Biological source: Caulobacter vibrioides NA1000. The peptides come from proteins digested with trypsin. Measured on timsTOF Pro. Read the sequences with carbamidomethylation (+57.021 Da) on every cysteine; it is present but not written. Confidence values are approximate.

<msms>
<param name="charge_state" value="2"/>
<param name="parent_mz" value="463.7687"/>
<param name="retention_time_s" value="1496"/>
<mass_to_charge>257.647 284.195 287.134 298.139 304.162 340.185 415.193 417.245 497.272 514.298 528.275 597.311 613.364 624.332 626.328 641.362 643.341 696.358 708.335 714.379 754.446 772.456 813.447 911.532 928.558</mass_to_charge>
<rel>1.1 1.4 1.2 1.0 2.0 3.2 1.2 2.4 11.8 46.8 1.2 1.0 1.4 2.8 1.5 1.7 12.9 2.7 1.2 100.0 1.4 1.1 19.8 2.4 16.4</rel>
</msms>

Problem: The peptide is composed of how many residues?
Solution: 8 residues.

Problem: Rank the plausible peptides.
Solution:
1. IVAEPLER (prob. 0.99)

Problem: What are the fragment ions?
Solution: 304.162 y2, 417.245 y3, 514.298 y4, 643.341 y5, 714.379 y6, 813.447 y7, 284.195 b3, 287.134 y2-17, 497.272 y4-17, 298.139 int. AEP, 340.185 int. EPL

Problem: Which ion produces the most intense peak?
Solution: mz=714.379; ion=y6; description=the last 6 residues (AEPLER), charge 1+

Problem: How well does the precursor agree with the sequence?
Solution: Error -0.5 ppm vs. calculated m/z 463.7689.

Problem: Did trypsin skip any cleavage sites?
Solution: Zero.

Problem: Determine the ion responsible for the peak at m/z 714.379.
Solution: For m/z 714.379, the assignment is y6: the last 6 residues (AEPLER), charge 1+.